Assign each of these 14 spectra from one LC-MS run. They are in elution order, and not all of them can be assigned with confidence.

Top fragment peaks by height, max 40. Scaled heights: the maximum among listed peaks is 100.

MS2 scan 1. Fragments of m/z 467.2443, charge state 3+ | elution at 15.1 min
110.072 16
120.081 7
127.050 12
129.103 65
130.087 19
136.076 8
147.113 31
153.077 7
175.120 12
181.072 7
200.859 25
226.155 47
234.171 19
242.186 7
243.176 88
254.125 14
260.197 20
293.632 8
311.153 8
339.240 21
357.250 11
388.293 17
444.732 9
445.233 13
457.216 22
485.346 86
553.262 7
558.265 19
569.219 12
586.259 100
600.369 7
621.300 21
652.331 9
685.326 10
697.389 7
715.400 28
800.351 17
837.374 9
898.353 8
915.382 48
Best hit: (+57.02)-NREEVDDPKLK
Reliability: uncertain, 45%
Alternative assignments: NRE(+57.02)EVDDPKLK - outside chance, 25%
Explained peaks (top candidate): 147.113: y1 | 260.197: y2 | 388.293: y3 | 485.346: y4 | 243.176: y4++ | 600.369: y5 | 715.400: y6 | 457.216: b3 | 586.259: b4 | 293.632: b4++ | 685.326: b5 | 800.351: b6 | 915.382: b7 | 129.103: y1-H2O | 130.087: y1-NH3 | 242.186: y2-H2O | 697.389: y6-H2O | 898.353: b7-NH3 | 558.265: a4 | 226.155: int(PK) | 339.240: int(PKL)

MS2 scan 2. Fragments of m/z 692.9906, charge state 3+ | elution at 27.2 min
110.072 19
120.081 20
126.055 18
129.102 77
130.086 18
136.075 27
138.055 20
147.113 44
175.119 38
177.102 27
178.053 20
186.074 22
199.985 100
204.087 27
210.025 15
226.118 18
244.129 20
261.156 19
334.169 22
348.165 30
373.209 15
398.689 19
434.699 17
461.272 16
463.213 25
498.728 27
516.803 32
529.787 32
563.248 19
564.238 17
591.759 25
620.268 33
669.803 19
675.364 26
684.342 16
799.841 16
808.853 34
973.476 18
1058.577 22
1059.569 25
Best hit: unknown

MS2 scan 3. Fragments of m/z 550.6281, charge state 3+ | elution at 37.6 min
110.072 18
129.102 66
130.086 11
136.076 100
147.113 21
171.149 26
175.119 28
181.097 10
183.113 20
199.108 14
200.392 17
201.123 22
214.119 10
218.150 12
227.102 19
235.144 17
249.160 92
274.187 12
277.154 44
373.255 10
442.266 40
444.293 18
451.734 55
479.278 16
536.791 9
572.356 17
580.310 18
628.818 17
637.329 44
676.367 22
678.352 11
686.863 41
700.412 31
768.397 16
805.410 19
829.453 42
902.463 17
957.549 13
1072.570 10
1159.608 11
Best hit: IYVNSDKEQQAVVR via the M+1 peak
Reliability: secure, 99%
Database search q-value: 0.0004; Species: Tenebrio molitor
Explained peaks: 175.119: y1 | 274.187: y2 | 373.255: y3 | 444.293: y4 | 572.356: y5 | 700.412: y6 | 829.453: y7 | 957.549: y8 | 479.278: y8++ | 1072.570: y9 | 536.791: y9++ | 1159.608: y10 | 580.310: y10++ | 637.329: y11++ | 686.863: y12++ | 768.397: y13++ | 277.154: b2 | 628.818: y11-NH3++ | 678.352: y12-NH3++ | 249.160: a2 | 214.119: int(VN) | 136.076: Y immonium

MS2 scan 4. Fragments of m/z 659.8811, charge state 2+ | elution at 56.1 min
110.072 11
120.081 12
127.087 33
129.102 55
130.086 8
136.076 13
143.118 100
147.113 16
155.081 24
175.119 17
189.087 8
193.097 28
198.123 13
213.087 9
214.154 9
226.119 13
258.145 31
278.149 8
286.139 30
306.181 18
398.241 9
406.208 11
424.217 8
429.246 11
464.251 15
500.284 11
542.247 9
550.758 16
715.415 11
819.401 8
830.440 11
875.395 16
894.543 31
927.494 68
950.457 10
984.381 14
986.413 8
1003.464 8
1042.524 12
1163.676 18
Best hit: GPPTAPVVVAGPAGK via the M+1 peak
Reliability: probable, 90%
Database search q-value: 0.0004; Species: Tenebrio molitor
Explained peaks: 147.113: y1 | 429.246: y5 | 500.284: y6 | 894.543: y10 | 1163.676: y13 | 155.081: b2 | 424.217: b5 | 129.102: y1-H2O | 130.086: y1-NH3 | 258.145: y3-NH3 | 406.208: b5-H2O | 127.087: a2 | 226.119: int(AGP) | 464.251: int(PPTAP)

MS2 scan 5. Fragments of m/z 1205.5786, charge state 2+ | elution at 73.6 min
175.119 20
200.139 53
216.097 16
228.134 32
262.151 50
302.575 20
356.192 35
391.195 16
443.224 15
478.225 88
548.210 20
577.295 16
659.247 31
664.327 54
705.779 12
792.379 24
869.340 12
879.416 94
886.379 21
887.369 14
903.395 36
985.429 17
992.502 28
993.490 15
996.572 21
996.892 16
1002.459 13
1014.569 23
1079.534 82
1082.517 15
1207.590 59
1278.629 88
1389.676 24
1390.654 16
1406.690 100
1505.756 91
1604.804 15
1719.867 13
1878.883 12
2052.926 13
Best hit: NIQSSC(+57.02)NVVQAQSLSQSVSESR via the M+2 peak
Reliability: secure, 99%
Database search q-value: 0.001; Species: Tenebrio molitor
Explained peaks: 175.119: y1 | 262.151: y2 | 391.195: y3 | 478.225: y4 | 577.295: y5 | 664.327: y6 | 792.379: y7 | 879.416: y8 | 992.502: y9 | 1079.534: y10 | 1207.590: y11 | 1278.629: y12 | 1406.690: y13 | 1505.756: y14 | 1878.883: y17 | 228.134: b2 | 356.192: b3 | 443.224: b4 | 903.395: b8 | 1002.459: b9 | 1389.676: y13-NH3 | 886.379: b8-NH3 | 985.429: b9-NH3 | 200.139: a2 | 216.097: int(QS)

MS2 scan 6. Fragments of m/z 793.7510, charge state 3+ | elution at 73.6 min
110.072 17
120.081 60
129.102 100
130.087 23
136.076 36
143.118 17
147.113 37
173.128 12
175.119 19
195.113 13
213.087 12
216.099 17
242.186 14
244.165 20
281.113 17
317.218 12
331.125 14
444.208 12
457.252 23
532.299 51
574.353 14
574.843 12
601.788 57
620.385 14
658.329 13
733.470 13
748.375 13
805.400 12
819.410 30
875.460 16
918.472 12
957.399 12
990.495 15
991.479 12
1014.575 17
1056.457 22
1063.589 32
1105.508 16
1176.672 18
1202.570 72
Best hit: LKQHLLSQDLPDDWDKEAVK via the M+1 peak
Reliability: secure, 99%
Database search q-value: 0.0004; Species: Tenebrio molitor
Explained peaks: 147.113: y1 | 317.218: y3 | 574.353: y5 | 875.460: y7 | 990.495: y8 | 1105.508: y9 | 1202.570: y10 | 601.788: y10++ | 658.329: y11++ | 242.186: b2 | 620.385: b5 | 733.470: b6 | 1063.589: b9 | 532.299: b9++ | 1176.672: b10 | 129.102: y1-H2O | 130.087: y1-NH3 | 213.087: int(PD) | 216.099: int(SQ) | 331.125: int(SQD) | 444.208: int(LSQD) | 110.072: H immonium

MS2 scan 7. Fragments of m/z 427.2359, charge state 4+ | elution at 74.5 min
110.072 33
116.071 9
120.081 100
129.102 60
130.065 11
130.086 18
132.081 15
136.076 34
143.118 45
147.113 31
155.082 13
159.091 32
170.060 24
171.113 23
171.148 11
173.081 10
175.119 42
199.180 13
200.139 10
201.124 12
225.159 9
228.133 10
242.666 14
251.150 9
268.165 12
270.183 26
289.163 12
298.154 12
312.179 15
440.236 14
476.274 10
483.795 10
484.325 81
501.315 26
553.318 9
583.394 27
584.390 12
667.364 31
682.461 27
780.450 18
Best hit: WKVEDPGIINLQHR via the M+1 peak
Reliability: probable, 90%
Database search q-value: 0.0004
Explained peaks: 175.119: y1 | 312.179: y2 | 440.236: y3 | 553.318: y4 | 667.364: y5 | 780.450: y6 | 298.154: b2-NH3 | 268.165: int(PGI) | 110.072: H immonium | 159.091: W immonium

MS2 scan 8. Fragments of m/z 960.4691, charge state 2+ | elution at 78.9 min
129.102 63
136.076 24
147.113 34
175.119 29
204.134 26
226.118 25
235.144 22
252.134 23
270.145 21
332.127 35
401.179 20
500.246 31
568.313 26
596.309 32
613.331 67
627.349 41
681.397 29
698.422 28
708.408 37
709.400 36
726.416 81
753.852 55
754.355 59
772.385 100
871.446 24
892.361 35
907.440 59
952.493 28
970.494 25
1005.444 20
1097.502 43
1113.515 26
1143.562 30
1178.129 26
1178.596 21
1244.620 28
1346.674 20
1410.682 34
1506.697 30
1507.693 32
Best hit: AMEMVLTGSQVPAQEAEK via the M+1 peak
Reliability: probable, 90%
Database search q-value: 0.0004; Species: Tenebrio molitor
Explained peaks: 147.113: y1 | 772.385: y7 | 871.446: y8 | 1143.562: y11 | 332.127: b3 | 129.102: y1-H2O

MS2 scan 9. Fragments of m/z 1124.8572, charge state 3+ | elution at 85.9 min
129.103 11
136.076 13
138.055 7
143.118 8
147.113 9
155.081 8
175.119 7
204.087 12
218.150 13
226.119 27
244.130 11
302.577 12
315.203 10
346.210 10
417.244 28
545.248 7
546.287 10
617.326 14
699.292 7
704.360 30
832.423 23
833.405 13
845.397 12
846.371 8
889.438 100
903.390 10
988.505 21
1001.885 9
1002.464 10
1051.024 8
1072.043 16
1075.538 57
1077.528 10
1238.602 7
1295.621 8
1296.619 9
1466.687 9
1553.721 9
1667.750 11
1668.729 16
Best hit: ATAVSDNGFGVGGGNTQGINSGNGYSVGGASAEAQAK via the M+2 peak
Reliability: favoured, 70%
Alternative assignments: ATAVSDN(+0.98)GFGVGGGNTQGINSGNGYSVGGASAEAQAK via the M+1 peak - outside chance, 25%
Species: Tenebrio molitor
Explained peaks (top candidate): 147.113: y1 | 218.150: y2 | 346.210: y3 | 417.244: y4 | 546.287: y5 | 617.326: y6 | 704.360: y7 | 832.423: y9 | 889.438: y10 | 988.505: y11 | 1075.538: y12 | 1238.602: y13 | 1295.621: y14 | 1466.687: y16 | 1553.721: y17 | 1667.750: y18 | 244.130: b3 | 129.103: y1-H2O | 155.081: b2-H2O | 226.119: b3-H2O | 699.292: b8-NH3 | 846.371: b9-NH3 | 903.390: b10-NH3 | 1002.464: b11-NH3 | 136.076: Y immonium | 1296.619: y14 isotope

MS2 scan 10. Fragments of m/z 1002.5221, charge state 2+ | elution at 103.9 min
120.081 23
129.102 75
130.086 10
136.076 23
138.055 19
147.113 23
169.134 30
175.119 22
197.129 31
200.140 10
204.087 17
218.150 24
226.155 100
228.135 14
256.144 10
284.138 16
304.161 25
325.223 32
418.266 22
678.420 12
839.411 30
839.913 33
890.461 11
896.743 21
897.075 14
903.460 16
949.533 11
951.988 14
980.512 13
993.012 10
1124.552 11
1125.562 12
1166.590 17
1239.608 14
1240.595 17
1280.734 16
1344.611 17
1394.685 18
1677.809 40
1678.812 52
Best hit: VPKPWSNEDAAEFLSLAK via the M+2 peak
Reliability: secure, 99%
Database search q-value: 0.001; Species: Tenebrio molitor
Explained peaks: 147.113: y1 | 218.150: y2 | 418.266: y4 | 678.420: y6 | 949.533: y9 | 1394.685: y13 | 1677.809: y15 | 839.411: y15++ | 903.460: y16++ | 951.988: y17++ | 197.129: b2 | 325.223: b3 | 129.102: y1-H2O | 130.086: y1-NH3 | 200.140: y2-H2O | 169.134: a2 | 993.012: prec-NH3++ | 120.081: F immonium | 839.913: y15++ isotope | 1678.812: y15 isotope

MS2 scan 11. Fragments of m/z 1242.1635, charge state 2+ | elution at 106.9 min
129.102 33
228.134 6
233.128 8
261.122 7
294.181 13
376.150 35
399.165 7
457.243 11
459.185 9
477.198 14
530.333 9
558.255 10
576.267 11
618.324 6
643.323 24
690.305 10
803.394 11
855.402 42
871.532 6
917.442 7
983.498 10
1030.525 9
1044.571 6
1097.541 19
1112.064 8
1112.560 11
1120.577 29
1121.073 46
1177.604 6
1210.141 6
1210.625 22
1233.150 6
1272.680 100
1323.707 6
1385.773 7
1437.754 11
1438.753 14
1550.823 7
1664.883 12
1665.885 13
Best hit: KIPYDTVNLN(+0.98)LINKPDWYFK via the M+1 peak
Reliability: outside chance, 30%
Alternative assignments: KIPYDTVN(+0.98)LNLINKPDWYFK via the M+1 peak - outside chance, 30%; KIPYDTVNLNLINKPDWYFK via the M+2 peak - outside chance, 30%
Species: Tenebrio molitor
Explained peaks (top candidate): 294.181: y2 | 457.243: y3 | 643.323: y4 | 855.402: y6 | 983.498: y7 | 1097.541: y8 | 1210.625: y9 | 1323.707: y10 | 1121.073: y18++ | 1177.604: y19++ | 1044.571: b9 | 1272.680: b11 | 1385.773: b12 | 129.102: y1-H2O | 1112.064: y18-H2O++ | 1112.560: y18-NH3++ | 1233.150: prec-NH3++ | 228.134: int(NL) | 233.128: int(PY-CO) | 261.122: int(PY) | 376.150: int(PYD) | 399.165: int(PDW) | 477.198: int(PYDT) | 576.267: int(PYDTV) | 690.305: int(PYDTVN)

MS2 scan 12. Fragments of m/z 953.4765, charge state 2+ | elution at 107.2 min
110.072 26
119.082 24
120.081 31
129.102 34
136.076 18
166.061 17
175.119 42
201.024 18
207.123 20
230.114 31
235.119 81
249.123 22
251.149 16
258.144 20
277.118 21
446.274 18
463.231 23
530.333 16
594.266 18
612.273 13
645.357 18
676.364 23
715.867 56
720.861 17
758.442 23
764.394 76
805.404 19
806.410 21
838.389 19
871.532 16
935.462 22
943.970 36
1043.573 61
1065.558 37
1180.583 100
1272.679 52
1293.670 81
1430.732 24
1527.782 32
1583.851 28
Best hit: EFTPHLDIFETELSAR via the M+1 peak
Reliability: secure, 99%
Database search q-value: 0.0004; Species: Tenebrio molitor
Explained peaks: 175.119: y1 | 446.274: y4 | 676.364: y6 | 805.404: y7 | 1065.558: y9 | 1180.583: y10 | 1293.670: y11 | 1430.732: y12 | 715.867: y12++ | 1527.782: y13 | 764.394: y13++ | 277.118: b2 | 612.273: b5 | 806.410: y14-NH3++ | 594.266: b5-H2O | 935.462: b8-H2O | 249.123: a2 | 943.970: prec-H2O++ | 207.123: int(PH-CO) | 235.119: int(PH) | 251.149: int(HL) | 463.231: int(PHLD) | 110.072: H immonium | 120.081: F immonium

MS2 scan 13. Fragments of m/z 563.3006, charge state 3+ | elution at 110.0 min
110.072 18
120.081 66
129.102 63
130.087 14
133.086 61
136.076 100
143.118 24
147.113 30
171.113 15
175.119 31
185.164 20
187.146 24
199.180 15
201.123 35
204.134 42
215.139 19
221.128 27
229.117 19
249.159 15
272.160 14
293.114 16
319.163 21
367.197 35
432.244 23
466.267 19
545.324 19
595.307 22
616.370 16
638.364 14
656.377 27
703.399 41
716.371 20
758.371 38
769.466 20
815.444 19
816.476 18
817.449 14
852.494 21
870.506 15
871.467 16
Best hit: MKLVDEVLYEVYGK via the M+2 peak
Reliability: secure, 99%
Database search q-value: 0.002; Species: Tenebrio molitor
Explained peaks: 147.113: y1 | 204.134: y2 | 367.197: y3 | 466.267: y4 | 595.307: y5 | 758.371: y6 | 871.467: y7 | 716.371: b6 | 129.102: y1-H2O | 130.087: y1-NH3 | 136.076: Y immonium

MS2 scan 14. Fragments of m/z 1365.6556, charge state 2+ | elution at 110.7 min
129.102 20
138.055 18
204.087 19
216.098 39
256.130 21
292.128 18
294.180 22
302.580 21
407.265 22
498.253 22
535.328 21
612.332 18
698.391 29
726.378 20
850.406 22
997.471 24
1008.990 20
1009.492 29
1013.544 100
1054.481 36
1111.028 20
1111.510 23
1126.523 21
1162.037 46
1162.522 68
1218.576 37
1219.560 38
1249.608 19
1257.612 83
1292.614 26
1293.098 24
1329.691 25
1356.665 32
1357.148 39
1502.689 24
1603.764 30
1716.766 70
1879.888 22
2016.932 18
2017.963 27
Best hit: SQPSALEHFETSMRDPAFYQLFK via the M+1 peak
Reliability: probable, 90%
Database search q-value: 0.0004
Explained peaks: 294.180: y2 | 407.265: y3 | 535.328: y4 | 698.391: y5 | 1013.544: y8 | 1603.764: y13 | 1879.888: y15 | 2016.932: y16 | 1008.990: y16++ | 1257.612: y21++ | 216.098: b2 | 850.406: b8 | 997.471: b9 | 1126.523: b10 | 1716.766: b15 | 1162.037: b20++ | 1218.576: b21++ | 129.102: y1-H2O | 1356.665: prec-NH3++ | 256.130: int(PSA) | 292.128: int(YQ) | 498.253: int(PSALE) | 1009.492: y16++ isotope

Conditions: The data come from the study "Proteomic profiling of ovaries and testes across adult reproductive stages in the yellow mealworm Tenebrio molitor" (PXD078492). Source organism: Tenebrio molitor. Gonad proteins digested to peptides; EASY-nLC 1200 with C18 trap and 15 cm analytical column, 120-min gradient, Q Exactive HF, data-dependent acquisition. Sample details: material: ovary; time: 1 days post-eclosion. The proteins had been digested by trypsin. Instrument used: Q Exactive HF. Fragmentation used: HCD.